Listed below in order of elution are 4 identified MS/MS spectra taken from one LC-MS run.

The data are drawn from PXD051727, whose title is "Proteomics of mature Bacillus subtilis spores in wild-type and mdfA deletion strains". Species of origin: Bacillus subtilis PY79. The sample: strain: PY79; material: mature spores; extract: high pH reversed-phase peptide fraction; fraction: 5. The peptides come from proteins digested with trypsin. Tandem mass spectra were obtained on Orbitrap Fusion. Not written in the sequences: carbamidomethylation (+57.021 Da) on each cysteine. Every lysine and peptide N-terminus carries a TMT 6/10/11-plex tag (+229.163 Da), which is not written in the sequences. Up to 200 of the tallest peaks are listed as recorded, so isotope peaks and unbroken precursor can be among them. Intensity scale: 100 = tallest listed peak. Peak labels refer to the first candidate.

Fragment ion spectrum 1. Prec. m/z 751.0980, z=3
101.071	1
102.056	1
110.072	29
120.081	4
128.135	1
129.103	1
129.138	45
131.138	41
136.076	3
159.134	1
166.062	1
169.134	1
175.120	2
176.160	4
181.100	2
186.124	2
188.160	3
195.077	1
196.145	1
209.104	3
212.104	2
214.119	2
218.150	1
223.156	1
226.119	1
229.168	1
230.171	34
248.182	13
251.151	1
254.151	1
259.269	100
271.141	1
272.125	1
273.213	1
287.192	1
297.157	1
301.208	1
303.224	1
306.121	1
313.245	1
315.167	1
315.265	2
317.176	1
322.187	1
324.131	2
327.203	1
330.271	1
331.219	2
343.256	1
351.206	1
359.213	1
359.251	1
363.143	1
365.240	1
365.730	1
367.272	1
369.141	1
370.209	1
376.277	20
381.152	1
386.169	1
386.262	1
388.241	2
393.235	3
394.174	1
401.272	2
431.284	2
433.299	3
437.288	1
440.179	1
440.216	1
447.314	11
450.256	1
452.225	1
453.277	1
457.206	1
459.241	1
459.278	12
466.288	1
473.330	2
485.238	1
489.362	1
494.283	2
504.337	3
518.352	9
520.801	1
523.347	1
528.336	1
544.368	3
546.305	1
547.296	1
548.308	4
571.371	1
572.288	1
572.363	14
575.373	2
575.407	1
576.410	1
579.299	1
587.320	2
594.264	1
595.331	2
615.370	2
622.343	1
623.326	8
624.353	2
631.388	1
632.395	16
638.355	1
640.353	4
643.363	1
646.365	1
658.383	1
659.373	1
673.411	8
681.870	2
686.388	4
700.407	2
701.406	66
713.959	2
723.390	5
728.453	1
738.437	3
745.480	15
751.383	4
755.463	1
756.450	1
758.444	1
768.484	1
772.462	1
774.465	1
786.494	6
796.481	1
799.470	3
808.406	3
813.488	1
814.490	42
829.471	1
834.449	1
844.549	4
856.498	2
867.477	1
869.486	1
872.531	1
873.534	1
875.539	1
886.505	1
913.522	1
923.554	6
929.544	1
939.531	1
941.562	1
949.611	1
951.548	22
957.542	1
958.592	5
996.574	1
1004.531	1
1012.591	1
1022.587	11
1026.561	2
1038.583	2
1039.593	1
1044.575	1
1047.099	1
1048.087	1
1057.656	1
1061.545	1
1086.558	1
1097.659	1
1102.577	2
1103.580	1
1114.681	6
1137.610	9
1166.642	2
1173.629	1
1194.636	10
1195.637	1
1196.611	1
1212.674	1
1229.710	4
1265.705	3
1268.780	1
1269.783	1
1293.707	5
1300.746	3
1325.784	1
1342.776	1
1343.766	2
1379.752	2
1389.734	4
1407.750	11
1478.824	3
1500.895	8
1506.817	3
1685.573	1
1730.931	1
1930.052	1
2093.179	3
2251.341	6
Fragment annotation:
- 376.277: y1+
- 447.314: y2+
- 518.352: y3+
- 632.395: y4+
- 745.480: y5+
- 844.549: y6+
- 958.592: y7+
- 1057.656: y8+
- 1114.681: y9+
- 1229.710: y10+
- 1300.746: y11+
- 331.219: b1+
- 388.241: b2+
- 459.278: b3+
- 572.363: b4+
- 701.406: b5+
- 814.490: b6+
- 951.548: b7+
- 1022.587: b8+
- 1137.610: b9+
- 1194.636: b10+
- 1293.707: b11+
- 1407.750: b12+
- 1506.817: b13+
- 867.477: b15++
- 359.251: y1-NH3+
- 615.370: y4-NH3+
- 728.453: y5-NH3+
- 941.562: y7-NH3+
- 1097.659: y9-NH3+
- 1212.674: y10-NH3+
- 796.481: b6-H2O+
- 638.355: b11-H2O++
- 1389.734: b12-H2O+
- 303.224: a1+
- 431.284: a3+
- 544.368: a4+
- 673.411: a5+
- 786.494: a6+
- 923.554: a7+
- 1166.642: a10+
- 1265.705: a11+
- 1379.752: a12+
- 1478.824: a13+
- 186.124: int(VN-CO)
- 209.104: int(HA)
- 214.119: int(VN)
- 223.156: int(IH-CO)
- 251.151: int(IH)
- 271.141: int(GVN)
- 272.125: int(DGV)
- 322.187: int(IHA)
- 324.131: int(HAD)
- 327.203: int(NVL)
- 370.209: int(GVNV)
- 381.152: int(HADG)
- 386.169: int(DGVN)
- 102.056: Imm-E
- 110.072: Imm-H
- 230.171: cleaved tag
- 128.135: reporter
- 129.138: reporter
- 131.138: reporter
- 1195.637: b10+ isotope
Leading candidate: TGAIEIHADGVNVLNAAK
Conf.: 99%
Mass error: -0.7 ppm
Explained intensity: 63%
Taxon: Bacillus subtilis
Precursor neutral mass: 2250.272 Da

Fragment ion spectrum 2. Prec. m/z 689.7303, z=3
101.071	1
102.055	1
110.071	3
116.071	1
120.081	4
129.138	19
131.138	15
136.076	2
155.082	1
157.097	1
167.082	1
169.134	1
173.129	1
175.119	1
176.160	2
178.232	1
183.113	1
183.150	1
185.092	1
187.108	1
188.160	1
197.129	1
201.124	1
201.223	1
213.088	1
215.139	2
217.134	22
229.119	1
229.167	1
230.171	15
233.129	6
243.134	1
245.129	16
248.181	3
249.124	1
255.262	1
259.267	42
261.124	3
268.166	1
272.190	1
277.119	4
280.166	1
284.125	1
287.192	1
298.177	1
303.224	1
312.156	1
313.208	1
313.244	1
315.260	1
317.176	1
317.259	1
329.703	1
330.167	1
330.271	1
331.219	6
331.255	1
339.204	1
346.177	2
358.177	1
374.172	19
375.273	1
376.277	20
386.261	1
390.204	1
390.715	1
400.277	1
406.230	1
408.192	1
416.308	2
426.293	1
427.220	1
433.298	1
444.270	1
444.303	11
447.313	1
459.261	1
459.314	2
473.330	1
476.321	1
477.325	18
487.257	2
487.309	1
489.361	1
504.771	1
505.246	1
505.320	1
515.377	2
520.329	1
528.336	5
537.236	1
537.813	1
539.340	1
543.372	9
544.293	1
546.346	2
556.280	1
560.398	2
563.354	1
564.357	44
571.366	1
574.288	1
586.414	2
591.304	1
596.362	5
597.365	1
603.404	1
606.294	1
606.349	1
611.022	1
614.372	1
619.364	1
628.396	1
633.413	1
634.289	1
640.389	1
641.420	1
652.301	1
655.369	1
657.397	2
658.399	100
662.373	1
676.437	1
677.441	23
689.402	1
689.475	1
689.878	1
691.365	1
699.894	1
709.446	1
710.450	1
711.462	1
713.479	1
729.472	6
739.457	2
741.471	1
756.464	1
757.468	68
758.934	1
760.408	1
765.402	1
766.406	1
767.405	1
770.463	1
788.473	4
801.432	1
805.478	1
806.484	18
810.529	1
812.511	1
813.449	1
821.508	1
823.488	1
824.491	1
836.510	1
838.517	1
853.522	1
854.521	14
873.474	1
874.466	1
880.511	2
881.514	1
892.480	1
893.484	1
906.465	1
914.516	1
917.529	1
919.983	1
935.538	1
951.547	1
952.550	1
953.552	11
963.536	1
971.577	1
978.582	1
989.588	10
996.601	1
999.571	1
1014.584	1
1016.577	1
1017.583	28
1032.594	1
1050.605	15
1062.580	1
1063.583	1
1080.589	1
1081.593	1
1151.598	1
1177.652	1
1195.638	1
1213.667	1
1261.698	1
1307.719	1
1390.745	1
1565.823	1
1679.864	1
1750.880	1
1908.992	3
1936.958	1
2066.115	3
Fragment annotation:
- 376.277: y1+
- 477.325: y2+
- 564.357: y3+
- 677.441: y4+
- 806.484: y5+
- 953.552: y6+
- 1050.605: y7+
- 1213.667: y8+
- 331.219: b1+
- 444.303: b2+
- 543.372: b3+
- 658.399: b4+
- 757.468: b5+
- 854.521: b6+
- 1017.583: b7+
- 1261.698: b9+
- 1390.745: b10+
- 459.314: y2-H2O+
- 546.346: y3-H2O+
- 788.473: y5-H2O+
- 935.538: y6-H2O+
- 1032.594: y7-H2O+
- 426.293: b2-H2O+
- 640.389: b4-H2O+
- 739.457: b5-H2O+
- 836.510: b6-H2O+
- 999.571: b7-H2O+
- 303.224: a1+
- 416.308: a2+
- 515.377: a3+
- 729.472: a5+
- 989.588: a7+
- 169.134: int(VP-CO)
- 173.129: int(IS-CO)
- 183.113: int(IS-H2O)
- 197.129: int(VP)
- 201.124: int(IS)
- 215.139: int(EI-CO)
- 217.134: int(PF-CO)
- 233.129: int(PY-CO)
- 243.134: int(EI)
- 245.129: int(PF)
- 249.124: int(FE-CO)
- 261.124: int(PY)
- 277.119: int(FE)
- 312.156: int(DVP)
- 330.167: int(EIS)
- 358.177: int(PYP)
- 374.172: int(PFE)
- 390.204: int(FEI)
- 408.192: int(YPF)
- 487.257: int(PFEI)
- 505.246: int(PYPF)
- 537.236: int(YPFE)
- 574.288: int(PFEIS)
- 634.289: int(PYPFE)
- 102.055: Imm-E
- 120.081: Imm-F
- 136.076: Imm-Y
- 230.171: cleaved tag
- 129.138: reporter
- 131.138: reporter
Leading candidate: TLVDVPYPFEISTK
Conf.: 99%
Mass error: -0.7 ppm
Explained intensity: 79%
Taxon: Bacillus subtilis
Precursor neutral mass: 2066.169 Da
Probable co-eluting peptide: LLDLGAPSIIVQNEK (3+), giving y2+ 505.320, b3+ 571.366, y3+ 619.364, b5+ 741.471, b6+ 812.511, b8+ 996.601

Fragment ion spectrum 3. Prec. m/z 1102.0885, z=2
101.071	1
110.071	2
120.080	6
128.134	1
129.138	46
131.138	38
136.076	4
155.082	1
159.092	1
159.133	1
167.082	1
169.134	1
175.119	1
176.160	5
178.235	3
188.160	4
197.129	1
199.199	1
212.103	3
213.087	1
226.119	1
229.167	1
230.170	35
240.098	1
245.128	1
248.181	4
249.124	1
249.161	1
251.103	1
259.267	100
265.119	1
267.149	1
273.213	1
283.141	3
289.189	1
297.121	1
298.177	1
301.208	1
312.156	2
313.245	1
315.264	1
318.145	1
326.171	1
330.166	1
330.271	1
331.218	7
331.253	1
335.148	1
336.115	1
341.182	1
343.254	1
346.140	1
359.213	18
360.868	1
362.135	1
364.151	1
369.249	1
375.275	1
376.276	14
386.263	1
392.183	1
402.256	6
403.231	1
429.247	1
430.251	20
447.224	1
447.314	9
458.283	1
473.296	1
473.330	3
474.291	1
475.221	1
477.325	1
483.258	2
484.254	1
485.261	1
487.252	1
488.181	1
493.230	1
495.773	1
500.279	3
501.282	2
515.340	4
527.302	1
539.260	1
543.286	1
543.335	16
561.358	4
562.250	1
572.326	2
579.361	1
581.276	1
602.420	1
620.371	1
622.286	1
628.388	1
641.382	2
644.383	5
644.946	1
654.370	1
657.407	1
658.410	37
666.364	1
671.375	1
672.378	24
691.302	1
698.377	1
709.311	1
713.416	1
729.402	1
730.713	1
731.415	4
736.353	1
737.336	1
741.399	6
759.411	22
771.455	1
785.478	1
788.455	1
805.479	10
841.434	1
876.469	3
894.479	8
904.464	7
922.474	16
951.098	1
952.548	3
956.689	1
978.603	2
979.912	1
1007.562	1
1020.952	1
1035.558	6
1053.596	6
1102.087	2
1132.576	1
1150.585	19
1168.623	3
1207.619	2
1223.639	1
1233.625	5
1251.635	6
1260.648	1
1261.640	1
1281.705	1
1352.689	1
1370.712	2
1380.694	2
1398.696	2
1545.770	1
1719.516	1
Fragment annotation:
- 376.276: y1+
- 447.314: y2+
- 561.358: y3+
- 658.410: y4+
- 805.479: y5+
- 952.548: y6+
- 1053.596: y7+
- 527.302: y7++
- 1168.623: y8+
- 1281.705: y9+
- 359.213: b1+
- 430.251: b2+
- 543.335: b3+
- 672.378: b4+
- 759.411: b5+
- 922.474: b6+
- 1035.558: b7+
- 1150.585: b8+
- 1251.635: b9+
- 1398.696: b10+
- 1545.770: b11+
- 641.382: y4-NH3+
- 788.455: y5-NH3+
- 654.370: b4-H2O+
- 741.399: b5-H2O+
- 904.464: b6-H2O+
- 1132.576: b8-H2O+
- 1233.625: b9-H2O+
- 1380.694: b10-H2O+
- 331.218: a1+
- 402.256: a2+
- 515.340: a3+
- 644.383: a4+
- 731.415: a5+
- 894.479: a6+
- 1007.562: a7+
- 1223.639: a9+
- 1370.712: a10+
- 1102.087: prec++
- 212.103: int(PN)
- 245.128: int(FP)
- 249.124: int(TF)
- 251.103: int(SY)
- 283.141: int(PNA)
- 312.156: int(LES-H2O)
- 330.166: int(LES)
- 346.140: int(DTF-H2O)
- 364.151: int(DTF)
- 392.183: int(YID)
- 493.230: int(LESY)
- 120.080: Imm-F
- 136.076: Imm-Y
- 230.170: cleaved tag
- 128.134: reporter
- 129.138: reporter
- 131.138: reporter
Leading candidate: EALESYIDTFFPNAK
Conf.: 99%
Mass error: +0.5 ppm
Explained intensity: 70%
Taxon: Bacillus subtilis
Precursor neutral mass: 2202.162 Da

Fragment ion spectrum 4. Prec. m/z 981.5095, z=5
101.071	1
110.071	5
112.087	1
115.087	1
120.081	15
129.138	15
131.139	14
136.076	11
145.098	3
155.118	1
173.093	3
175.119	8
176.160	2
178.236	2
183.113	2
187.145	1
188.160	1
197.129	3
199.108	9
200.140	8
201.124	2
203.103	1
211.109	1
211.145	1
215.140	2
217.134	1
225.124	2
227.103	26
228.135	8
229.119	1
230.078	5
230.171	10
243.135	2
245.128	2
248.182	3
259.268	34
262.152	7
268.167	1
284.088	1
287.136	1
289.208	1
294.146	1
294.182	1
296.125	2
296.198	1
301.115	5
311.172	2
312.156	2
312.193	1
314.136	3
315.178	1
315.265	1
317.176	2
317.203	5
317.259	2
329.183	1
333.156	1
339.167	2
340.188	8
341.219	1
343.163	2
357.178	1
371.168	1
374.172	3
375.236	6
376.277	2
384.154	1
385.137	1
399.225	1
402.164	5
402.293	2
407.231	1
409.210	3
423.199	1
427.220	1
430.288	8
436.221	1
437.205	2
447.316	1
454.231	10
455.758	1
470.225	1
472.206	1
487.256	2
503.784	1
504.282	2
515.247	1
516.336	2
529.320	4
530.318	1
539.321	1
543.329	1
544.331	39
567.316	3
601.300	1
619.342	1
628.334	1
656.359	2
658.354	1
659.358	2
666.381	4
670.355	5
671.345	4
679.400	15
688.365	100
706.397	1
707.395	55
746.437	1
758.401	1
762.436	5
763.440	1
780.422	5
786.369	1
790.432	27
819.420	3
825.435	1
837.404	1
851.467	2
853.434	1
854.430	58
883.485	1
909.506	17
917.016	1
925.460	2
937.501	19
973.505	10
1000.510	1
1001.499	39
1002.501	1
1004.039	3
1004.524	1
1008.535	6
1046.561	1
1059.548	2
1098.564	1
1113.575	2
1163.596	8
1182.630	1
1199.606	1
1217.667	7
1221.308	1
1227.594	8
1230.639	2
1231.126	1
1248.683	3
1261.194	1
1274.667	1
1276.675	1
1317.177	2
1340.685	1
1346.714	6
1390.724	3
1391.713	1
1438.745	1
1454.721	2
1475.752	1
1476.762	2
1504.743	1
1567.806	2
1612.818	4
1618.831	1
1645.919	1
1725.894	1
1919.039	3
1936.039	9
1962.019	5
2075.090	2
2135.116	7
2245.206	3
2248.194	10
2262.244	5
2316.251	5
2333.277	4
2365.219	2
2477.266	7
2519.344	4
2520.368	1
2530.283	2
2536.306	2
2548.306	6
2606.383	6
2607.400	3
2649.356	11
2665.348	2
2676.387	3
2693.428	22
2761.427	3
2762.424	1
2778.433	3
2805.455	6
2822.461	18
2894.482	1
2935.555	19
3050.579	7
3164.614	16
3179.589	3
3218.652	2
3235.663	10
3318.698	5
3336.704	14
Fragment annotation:
- 175.119: y1+
- 262.152: y2+
- 375.236: y3+
- 504.282: y4+
- 688.365: y6+
- 1217.667: y9+
- 1346.714: y10+
- 1475.752: y11+
- 1612.818: y12+
- 1725.894: y13+
- 1936.039: y15+
- 2262.244: y18+
- 2333.277: y19+
- 2519.344: y20+
- 2606.383: y21+
- 2693.428: y22+
- 2822.461: y23+
- 2935.555: y24+
- 3050.579: y25+
- 3164.614: y26+
- 3235.663: y27+
- 3336.704: y28+
- 317.203: b1+
- 430.288: b2+
- 544.331: b3+
- 707.395: b4+
- 854.430: b5+
- 1001.499: b6+
- 1227.594: b8+
- 1340.685: b9+
- 1454.721: b10+
- 1567.806: b11+
- 2365.219: b38++
- 245.128: y2-NH3+
- 487.256: y4-NH3+
- 670.355: y6-H2O+
- 786.369: y7-NH3+
- 2245.206: y18-NH3+
- 2316.251: y19-NH3+
- 2676.387: y22-NH3+
- 2805.455: y23-NH3+
- 3218.652: y27-NH3+
- 3318.698: y28-H2O+
- 790.432: b5-CH4SO+
- 837.404: b5-NH3+
- 937.501: b6-CH4SO+
- 1163.596: b8-CH4SO+
- 1276.675: b9-CH4SO+
- 1390.724: b10-CH4SO+
- 289.208: a1+
- 402.293: a2+
- 516.336: a3+
- 679.400: a4+
- 973.505: a6+
- 1199.606: a8+
- 145.098: int(TA-CO)
- 173.093: int(TA)
- 183.113: int(IS-H2O)
- 187.145: int(IT-CO)
- 197.129: int(IT-H2O)
- 199.108: int(PE-CO)
- 200.140: int(IN-CO)
- 201.124: int(IS)
- 211.145: int(PL)
- 215.140: int(IT)
- 225.124: int(EL-H2O)
- 227.103: int(PE)
- 228.135: int(IN)
- 229.119: int(DI)
- 230.078: int(ND)
- 243.135: int(EL)
- 287.136: int(TAN)
- 296.125: int(PSE-H2O)
- 301.115: int(AND)
- 311.172: int(NIT-H2O)
- 314.136: int(PSE)
- 329.183: int(NIT)
- 339.167: int(ELN-H2O)
- 340.188: int(PEL)
- 341.219: int(LNI)
- 343.163: int(NDI)
- 357.178: int(ELN)
- 374.172: int(FPE)
- 402.164: int(TAND)
- 427.220: int(PSEI)
- 454.231: int(PELN)
- 472.206: int(NDIE)
- 530.318: int(GKD)
- 567.316: int(PELNI)
- 659.358: int(EGKD)
- 110.071: Imm-H
- 112.087: Imm-R-NH3
- 120.081: Imm-F
- 136.076: Imm-Y
- 230.171: cleaved tag
- 129.138: reporter
- 131.139: reporter
- 1002.501: b6+ isotope
- 2520.368: y20+ isotope
- 2607.400: y21+ isotope
Leading candidate: SINYM(ox)FPELNITANDIESSWAGLRPLIHEEGKDPSEISR
Conf.: 99%
Mass error: +4.2 ppm
Explained intensity: 77%
Taxon: Bacillus subtilis
Precursor neutral mass: 4902.511 Da